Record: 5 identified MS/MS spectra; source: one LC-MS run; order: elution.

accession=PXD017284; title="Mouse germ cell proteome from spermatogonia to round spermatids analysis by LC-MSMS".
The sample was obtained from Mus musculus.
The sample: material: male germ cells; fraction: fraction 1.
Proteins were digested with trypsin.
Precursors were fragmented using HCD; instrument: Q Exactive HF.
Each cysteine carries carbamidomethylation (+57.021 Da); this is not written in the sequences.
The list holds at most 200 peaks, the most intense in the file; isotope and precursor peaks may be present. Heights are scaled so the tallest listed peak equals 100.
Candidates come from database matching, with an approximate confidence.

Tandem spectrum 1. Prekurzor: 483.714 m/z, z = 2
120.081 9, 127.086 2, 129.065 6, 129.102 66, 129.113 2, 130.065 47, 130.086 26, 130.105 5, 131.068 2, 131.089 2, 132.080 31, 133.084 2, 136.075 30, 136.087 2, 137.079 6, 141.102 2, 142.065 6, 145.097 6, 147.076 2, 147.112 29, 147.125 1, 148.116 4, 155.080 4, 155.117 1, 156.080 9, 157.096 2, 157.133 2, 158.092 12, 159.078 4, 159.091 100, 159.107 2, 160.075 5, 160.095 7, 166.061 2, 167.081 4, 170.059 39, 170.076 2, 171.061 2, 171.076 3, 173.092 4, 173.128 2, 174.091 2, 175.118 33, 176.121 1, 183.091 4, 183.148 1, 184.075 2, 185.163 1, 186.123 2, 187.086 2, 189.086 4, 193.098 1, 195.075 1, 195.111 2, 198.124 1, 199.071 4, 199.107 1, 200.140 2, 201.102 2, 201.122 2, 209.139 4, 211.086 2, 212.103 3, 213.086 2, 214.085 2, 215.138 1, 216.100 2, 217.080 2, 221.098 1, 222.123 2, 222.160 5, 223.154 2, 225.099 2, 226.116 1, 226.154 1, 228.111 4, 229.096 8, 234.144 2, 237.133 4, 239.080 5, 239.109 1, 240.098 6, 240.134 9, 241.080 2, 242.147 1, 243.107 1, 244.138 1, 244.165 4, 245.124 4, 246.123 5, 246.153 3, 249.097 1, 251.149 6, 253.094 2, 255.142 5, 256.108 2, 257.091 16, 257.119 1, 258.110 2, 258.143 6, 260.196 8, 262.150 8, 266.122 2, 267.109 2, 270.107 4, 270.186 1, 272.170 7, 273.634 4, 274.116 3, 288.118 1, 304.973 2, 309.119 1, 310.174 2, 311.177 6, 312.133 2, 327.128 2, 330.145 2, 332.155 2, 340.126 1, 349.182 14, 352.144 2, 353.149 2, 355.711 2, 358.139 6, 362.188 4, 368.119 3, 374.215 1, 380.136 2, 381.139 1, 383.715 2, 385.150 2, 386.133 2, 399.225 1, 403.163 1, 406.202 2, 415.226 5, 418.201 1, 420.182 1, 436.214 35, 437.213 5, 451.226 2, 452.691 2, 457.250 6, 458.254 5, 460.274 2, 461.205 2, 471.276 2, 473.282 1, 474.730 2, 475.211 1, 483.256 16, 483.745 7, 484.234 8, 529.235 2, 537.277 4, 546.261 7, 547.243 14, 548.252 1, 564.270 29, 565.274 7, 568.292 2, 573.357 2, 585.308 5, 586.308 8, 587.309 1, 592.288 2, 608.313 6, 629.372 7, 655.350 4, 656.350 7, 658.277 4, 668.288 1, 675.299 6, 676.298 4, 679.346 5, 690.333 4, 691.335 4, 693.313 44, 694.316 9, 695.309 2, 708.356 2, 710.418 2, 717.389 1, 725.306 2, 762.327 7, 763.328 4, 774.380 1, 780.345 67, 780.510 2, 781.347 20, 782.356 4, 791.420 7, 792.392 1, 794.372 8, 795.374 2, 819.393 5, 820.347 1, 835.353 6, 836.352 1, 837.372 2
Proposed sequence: WSEQSSSR (prob. 99%)
Modified residues: none
Matched peaks: immonium R (129.113) | y1-NH3 (158.092) | immonium W (159.091) | immonium W iso1 (160.095) | y1 (175.118) | y1 iso1 (176.121) | y2-H2O (244.138) | y2-NH3 (245.124) | a2 (246.123) | b2-H2O (256.108) | y2 (262.150) | y5-H2O 2+ (273.634) | b2 (274.116) | y3-NH3 (332.155) | y3 (349.182) | b3-H2O (385.150) | b3 (403.163) | y4-H2O (418.201) | y4 (436.214) | y4 iso1 (437.213) | y5-H2O (546.261) | y5-NH3 (547.243) | y5-NH3 iso1 (548.252) | y5 (564.270) | y5 iso1 (565.274) | y6-H2O (675.299) | y6-H2O iso1 (676.298) | y6 (693.313) | y6 iso1 (694.316) | y7-H2O (762.327) | y7-H2O iso1 (763.328) | y7 (780.345) | y7 iso1 (781.347) | y7 iso2 (782.356)

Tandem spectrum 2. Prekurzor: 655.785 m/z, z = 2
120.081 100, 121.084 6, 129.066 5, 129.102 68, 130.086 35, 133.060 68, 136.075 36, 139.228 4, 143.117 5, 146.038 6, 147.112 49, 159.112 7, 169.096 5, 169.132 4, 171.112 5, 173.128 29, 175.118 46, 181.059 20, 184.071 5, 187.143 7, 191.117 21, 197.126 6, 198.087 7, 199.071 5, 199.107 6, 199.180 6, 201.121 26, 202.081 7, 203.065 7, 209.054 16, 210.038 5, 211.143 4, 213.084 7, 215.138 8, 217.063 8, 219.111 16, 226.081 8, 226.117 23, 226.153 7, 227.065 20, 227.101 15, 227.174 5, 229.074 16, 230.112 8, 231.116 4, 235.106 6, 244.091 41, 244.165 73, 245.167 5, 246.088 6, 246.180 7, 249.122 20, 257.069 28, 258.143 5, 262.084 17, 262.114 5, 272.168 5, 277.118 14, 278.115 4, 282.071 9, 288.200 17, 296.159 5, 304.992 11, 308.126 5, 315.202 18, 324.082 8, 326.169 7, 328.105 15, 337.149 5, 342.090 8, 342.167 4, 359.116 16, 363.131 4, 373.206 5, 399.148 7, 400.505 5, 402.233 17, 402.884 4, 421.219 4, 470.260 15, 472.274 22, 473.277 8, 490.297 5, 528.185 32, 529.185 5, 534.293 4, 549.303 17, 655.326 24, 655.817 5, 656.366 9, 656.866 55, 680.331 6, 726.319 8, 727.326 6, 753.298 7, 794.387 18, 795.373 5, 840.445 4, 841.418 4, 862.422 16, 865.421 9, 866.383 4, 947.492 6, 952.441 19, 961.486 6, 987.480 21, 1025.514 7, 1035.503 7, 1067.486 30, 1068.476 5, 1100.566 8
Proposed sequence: DQDSANMFSAPK (prob. 99%)
Modified residues: none
Matched peaks: immonium F (120.081) | immonium F iso1 (121.084) | y1-H2O (129.102) | y1-NH3 (130.086) | y1 (147.112) | b2-H2O (226.081) | y2-H2O (226.153) | b2-NH3 (227.065) | b2 (244.091) | y2 (244.165) | y2 iso1 (245.167) | y3 (315.202) | b3-NH3 (342.090) | b3 (359.116) | y4 (402.233) | y5 (549.303) | y6 (680.331) | y7 (794.387) | y8 (865.421) | y9 (952.441) | y10 (1067.486)

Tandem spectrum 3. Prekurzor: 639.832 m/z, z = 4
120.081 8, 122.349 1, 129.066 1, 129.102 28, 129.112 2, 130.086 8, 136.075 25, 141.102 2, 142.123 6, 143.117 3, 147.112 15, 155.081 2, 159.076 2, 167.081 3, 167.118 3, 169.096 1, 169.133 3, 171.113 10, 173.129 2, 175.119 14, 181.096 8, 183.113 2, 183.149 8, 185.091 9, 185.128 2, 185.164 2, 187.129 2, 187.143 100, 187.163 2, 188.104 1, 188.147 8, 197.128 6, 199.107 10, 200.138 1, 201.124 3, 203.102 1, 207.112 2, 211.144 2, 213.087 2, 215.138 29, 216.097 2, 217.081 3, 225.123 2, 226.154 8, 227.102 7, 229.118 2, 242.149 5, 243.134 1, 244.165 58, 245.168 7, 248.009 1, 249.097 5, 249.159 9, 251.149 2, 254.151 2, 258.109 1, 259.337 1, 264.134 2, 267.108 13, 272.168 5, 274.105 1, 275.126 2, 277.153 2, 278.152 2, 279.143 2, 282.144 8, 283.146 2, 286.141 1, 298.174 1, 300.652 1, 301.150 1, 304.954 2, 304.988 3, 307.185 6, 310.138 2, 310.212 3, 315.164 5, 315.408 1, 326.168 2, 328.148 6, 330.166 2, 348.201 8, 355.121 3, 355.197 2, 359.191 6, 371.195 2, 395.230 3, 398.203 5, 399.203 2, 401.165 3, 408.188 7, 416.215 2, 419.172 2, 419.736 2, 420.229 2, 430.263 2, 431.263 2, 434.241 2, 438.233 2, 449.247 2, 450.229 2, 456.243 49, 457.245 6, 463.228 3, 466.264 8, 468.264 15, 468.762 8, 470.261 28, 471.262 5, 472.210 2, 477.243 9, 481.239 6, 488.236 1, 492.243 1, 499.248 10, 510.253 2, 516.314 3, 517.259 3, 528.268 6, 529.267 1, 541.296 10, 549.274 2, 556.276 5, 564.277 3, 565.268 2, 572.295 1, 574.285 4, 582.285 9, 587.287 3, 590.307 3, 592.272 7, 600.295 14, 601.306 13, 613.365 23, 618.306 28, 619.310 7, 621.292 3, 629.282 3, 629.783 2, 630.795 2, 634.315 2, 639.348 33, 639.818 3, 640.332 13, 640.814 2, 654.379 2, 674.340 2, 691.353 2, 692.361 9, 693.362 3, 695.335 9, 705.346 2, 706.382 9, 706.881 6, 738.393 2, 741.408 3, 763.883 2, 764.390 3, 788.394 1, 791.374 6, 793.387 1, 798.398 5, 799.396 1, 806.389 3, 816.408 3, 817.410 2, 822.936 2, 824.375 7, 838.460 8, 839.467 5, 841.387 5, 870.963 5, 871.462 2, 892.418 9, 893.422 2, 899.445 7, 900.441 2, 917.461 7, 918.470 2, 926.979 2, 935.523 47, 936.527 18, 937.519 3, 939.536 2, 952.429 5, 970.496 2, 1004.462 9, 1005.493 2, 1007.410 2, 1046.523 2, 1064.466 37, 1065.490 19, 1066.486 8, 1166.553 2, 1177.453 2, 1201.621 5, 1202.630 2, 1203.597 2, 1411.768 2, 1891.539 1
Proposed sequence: KADTTTPTTIDPIHEPPSLAPEPK (prob. 99%)
Modified residues: none
Matched peaks: y1-H2O (129.102) | y1-NH3 (130.086) | y1 (147.112) | b2-NH3 (183.113) | b2 (200.138) | y2-H2O (226.154) | y2 (244.165) | y2 iso1 (245.168) | PPS-H2O internal (264.134) | PPS internal (282.144) | PPS internal iso1 (283.146) | PSL internal (298.174) | b6-H2O 2+ (300.652) | b6-NH3 2+ (301.150) | b3 (315.164) | IDP internal (326.168) | TID internal (330.166) | PIH internal (348.201) | y3-H2O (355.197) | PPSL internal (395.230) | b4-H2O (398.203) | b4-H2O iso1 (399.203) | b4 (416.215) | y8 2+ (419.736) | b9-H2O 2+ (450.229) | DPIH internal (463.228) | PPSLA internal (466.264) | y9 2+ (468.264) | y9 2+ iso1 (468.762) | y4 (470.261) | y4 iso1 (471.262) | PIHE internal (477.243) | b5-H2O (499.248) | b5 (517.259) | PTTID internal (528.268) | PTTID internal iso1 (529.267) | y5 (541.296) | b11-H2O 2+ (564.277) | b6-H2O (600.295) | b6 (618.306) | b6 iso1 (619.310) | y6 (654.379) | y13 2+ (706.382) | y13 2+ iso1 (706.881) | y7 (741.408) | y14 2+ (763.883) | y14 2+ iso1 (764.390) | b8-H2O (798.398) | b8-H2O iso1 (799.396) | b8 (816.408) | b8 iso1 (817.410) | y8 (838.460) | y8 iso1 (839.467) | y16 2+ (870.963) | y16 2+ iso1 (871.462) | b9-H2O (899.445) | b9-H2O iso1 (900.441) | b9 (917.461) | b9 iso1 (918.470) | y9 (935.523) | y9 iso1 (936.527) | y11 (1201.621) | y11 iso1 (1202.630) | y13 (1411.768)

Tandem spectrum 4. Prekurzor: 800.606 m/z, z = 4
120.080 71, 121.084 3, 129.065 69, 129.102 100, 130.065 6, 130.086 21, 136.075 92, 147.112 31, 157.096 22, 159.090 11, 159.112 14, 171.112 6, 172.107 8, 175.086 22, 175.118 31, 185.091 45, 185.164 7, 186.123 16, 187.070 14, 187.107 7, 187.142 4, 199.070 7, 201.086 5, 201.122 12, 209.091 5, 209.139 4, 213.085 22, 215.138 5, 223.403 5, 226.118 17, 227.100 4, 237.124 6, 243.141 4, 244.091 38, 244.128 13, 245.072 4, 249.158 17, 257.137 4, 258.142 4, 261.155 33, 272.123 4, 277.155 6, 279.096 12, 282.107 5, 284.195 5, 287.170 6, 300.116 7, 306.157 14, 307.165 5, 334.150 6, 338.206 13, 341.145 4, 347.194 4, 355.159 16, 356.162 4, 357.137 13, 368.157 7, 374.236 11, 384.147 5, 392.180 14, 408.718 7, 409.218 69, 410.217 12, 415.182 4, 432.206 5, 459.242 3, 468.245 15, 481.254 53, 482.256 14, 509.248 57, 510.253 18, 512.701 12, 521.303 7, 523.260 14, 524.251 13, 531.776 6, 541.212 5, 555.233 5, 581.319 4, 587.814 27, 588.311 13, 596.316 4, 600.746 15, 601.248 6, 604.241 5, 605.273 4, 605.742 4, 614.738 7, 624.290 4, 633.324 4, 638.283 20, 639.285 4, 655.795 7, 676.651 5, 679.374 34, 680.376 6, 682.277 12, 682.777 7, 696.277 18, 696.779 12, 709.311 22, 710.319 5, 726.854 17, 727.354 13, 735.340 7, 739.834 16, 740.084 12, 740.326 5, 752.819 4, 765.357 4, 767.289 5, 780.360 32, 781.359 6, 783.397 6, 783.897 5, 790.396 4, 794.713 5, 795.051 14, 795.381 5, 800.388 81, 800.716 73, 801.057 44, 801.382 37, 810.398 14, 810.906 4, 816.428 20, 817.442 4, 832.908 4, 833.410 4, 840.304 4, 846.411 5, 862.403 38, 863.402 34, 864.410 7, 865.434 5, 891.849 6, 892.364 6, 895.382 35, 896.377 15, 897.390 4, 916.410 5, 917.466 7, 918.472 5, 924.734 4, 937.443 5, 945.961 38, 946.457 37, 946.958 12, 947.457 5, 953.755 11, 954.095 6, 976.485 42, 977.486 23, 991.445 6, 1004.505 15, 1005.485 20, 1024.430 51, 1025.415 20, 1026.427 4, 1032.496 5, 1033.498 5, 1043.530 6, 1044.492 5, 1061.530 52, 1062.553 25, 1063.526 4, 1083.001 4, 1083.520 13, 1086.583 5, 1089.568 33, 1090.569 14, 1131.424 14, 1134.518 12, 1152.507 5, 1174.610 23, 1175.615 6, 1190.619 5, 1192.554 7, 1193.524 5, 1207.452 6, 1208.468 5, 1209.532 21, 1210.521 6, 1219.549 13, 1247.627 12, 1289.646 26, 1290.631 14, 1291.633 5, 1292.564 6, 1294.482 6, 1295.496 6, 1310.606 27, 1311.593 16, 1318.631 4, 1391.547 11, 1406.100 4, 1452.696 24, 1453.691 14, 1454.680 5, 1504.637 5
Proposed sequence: GADPSGDSEGHEQGFYLYDLGSTHGTFLNK (prob. 99%)
Modified residues: none
Matched peaks: immonium F (120.080) | immonium F iso1 (121.084) | b2 (129.065) | y1-H2O (129.102) | y1-NH3 (130.086) | immonium Y (136.075) | y1 (147.112) | y2-H2O (243.141) | b3 (244.091) | y2-NH3 (244.128) | LGS internal (258.142) | y2 (261.155) | DPS-H2O internal (282.107) | DPS internal (300.116) | b4 (341.145) | DPSG internal (357.137) | GFY internal (368.157) | y3 (374.236) | LYD internal (392.180) | y7 2+ (408.718) | y8 2+ (459.242) | y4 (521.303) | y11 2+ (587.814) | y11 2+ iso1 (588.311) | y6 (679.374) | y6 iso1 (680.376) | y13 2+ (726.854) | y13 2+ iso1 (727.354) | y27 4+ (739.834) | y27 4+ iso1 (740.084) | y14 2+ (783.397) | y14 2+ iso1 (783.897) | y7 (816.428) | y8 (917.466) | y8 iso1 (918.472) | y25 3+ (924.734) | y26 3+ (953.755) | y26 3+ iso1 (954.095) | y9 (1004.505) | y10-H2O (1043.530) | y10-NH3 (1044.492) | y10 (1061.530) | y11 (1174.610) | y11 iso1 (1175.615) | y21 2+ (1192.554) | y12 (1289.646) | y13 (1452.696) | y13 iso1 (1453.691)

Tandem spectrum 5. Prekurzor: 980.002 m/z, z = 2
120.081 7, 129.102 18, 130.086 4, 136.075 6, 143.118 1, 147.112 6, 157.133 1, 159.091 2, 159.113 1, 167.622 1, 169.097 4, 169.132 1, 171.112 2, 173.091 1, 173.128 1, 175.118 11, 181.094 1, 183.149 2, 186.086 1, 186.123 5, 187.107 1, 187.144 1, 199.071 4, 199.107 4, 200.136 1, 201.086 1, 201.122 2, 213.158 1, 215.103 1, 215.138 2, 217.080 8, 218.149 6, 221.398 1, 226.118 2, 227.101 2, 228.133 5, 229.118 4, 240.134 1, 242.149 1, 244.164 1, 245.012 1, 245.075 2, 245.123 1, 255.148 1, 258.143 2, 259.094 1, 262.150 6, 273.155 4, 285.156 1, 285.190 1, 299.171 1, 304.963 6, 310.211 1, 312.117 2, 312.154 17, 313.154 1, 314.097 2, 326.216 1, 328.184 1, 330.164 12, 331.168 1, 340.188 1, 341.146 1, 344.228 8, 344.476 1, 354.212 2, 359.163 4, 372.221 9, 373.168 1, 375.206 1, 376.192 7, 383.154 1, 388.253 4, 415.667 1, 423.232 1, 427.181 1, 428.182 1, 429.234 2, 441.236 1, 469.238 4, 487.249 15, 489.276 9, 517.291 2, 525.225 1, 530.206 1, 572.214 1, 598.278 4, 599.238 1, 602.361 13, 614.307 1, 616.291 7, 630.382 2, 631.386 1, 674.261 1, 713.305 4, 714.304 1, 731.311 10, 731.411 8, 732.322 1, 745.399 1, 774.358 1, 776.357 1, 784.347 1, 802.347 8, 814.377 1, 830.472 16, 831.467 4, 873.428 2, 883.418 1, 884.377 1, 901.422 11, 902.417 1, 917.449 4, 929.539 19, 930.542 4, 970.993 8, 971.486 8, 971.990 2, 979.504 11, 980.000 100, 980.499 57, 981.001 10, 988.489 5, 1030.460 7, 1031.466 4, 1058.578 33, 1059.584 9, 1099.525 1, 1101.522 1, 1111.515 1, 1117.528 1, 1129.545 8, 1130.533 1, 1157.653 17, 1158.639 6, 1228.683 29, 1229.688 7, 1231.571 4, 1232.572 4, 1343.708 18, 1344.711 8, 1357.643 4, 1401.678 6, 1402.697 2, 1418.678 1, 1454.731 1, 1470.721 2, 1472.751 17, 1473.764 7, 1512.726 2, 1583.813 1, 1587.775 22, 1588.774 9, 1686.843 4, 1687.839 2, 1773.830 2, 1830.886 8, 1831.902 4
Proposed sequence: KGSVDEDAVEVVELLNSR (prob. 99%)
Modified residues: none
Matched peaks: AV-CO internal (143.118) | SV-CO internal (159.113) | b2-NH3 (169.097) | AV internal (171.112) | y1 (175.118) | b2 (186.123) | SV internal (187.107) | LN-CO internal (200.136) | VE-CO internal (201.122) | VD internal (215.103) | DE-CO internal (217.080) | LN internal (228.133) | VE internal (229.118) | DE internal (245.075) | y2-NH3 (245.123) | b3-H2O (255.148) | y2 (262.150) | b3 (273.155) | VEV internal (328.184) | a4 (344.228) | b4-H2O (354.212) | y3-NH3 (359.163) | b4 (372.221) | y3 (376.192) | b5-H2O (469.238) | b5 (487.249) | y4 (489.276) | b6-H2O (598.278) | y5 (602.361) | b6 (616.291) | b7-H2O (713.305) | b7-H2O iso1 (714.304) | b7 (731.311) | y6 (731.411) | a8 (774.358) | b8-H2O (784.347) | b8 (802.347) | y7 (830.472) | a9 (873.428) | b9-H2O (883.418) | b9 (901.422) | b9 iso1 (902.417) | y8 (929.539) | y8 iso1 (930.542) | p-H2O 2+ (970.993) | p 2+ (980.000) | p 2+ iso1 (980.499) | p 2+ iso2 (981.001) | b10 (1030.460) | b10 iso1 (1031.466) | y9 (1058.578) | y9 iso1 (1059.584) | b11-H2O (1111.515) | b11 (1129.545) | y10 (1157.653) | y11 (1228.683) | y11 iso1 (1229.688) | y12 (1343.708) | y12 iso1 (1344.711) | b13 (1357.643) | y13-H2O (1454.731) | b14 (1470.721) | y13 (1472.751) | y13 iso1 (1473.764) | b15 (1583.813) | y14 (1587.775) | y14 iso1 (1588.774) | y15 (1686.843) | y15 iso1 (1687.839) | y17 (1830.886) | y17 iso1 (1831.902)